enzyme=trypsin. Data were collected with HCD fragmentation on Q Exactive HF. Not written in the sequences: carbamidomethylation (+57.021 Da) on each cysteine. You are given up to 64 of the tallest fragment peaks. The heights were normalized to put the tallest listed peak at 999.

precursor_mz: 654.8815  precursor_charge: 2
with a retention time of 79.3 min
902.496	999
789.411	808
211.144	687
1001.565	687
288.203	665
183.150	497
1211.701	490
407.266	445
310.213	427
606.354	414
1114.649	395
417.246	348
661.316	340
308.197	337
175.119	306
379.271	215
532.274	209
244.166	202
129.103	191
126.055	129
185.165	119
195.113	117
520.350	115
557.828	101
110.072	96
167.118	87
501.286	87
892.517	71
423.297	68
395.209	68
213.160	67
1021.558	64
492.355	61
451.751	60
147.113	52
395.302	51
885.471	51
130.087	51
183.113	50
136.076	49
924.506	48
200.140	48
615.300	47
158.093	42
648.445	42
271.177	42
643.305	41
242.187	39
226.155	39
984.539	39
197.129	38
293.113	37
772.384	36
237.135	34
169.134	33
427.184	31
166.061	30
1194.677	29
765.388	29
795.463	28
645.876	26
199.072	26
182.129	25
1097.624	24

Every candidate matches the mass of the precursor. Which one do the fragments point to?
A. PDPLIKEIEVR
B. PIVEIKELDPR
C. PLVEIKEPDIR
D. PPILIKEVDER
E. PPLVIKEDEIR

E, i.e. PPLVIKEDEIR.

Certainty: firm, 99%
Identified fragments: 158.093 is y(1)-NH3, 167.118 is a(2), 175.119 is y(1), 183.150 is internal-PL-CO, 185.165 is internal-LV-CO, 195.113 is b(2), 211.144 is internal-PL, 213.160 is internal-LV, 242.187 is internal-IK, 271.177 is y(2)-NH3, 288.203 is y(2), 308.197 is b(3), 310.213 is internal-PLV, 379.271 is a(4), 395.209 is y(6)^2, 407.266 is b(4), 417.246 is y(3), 423.297 is internal-PLVI, 451.751 is y(7)^2, 492.355 is a(5), 501.286 is y(8)^2, 520.350 is b(5), 532.274 is y(4), 557.828 is y(9)^2, 606.354 is y(10)^2, 643.305 is y(5)-H2O, 645.876 is precursor-H2O^2, 648.445 is b(6), 661.316 is y(5), 772.384 is y(6)-NH3, 789.411 is y(6), 885.471 is y(7)-NH3, 892.517 is b(8), 902.496 is y(7), 984.539 is y(8)-NH3, 1001.565 is y(8), 1021.558 is b(9), 1097.624 is y(9)-NH3, 1114.649 is y(9), 1194.677 is y(10)-NH3, 1211.701 is y(10)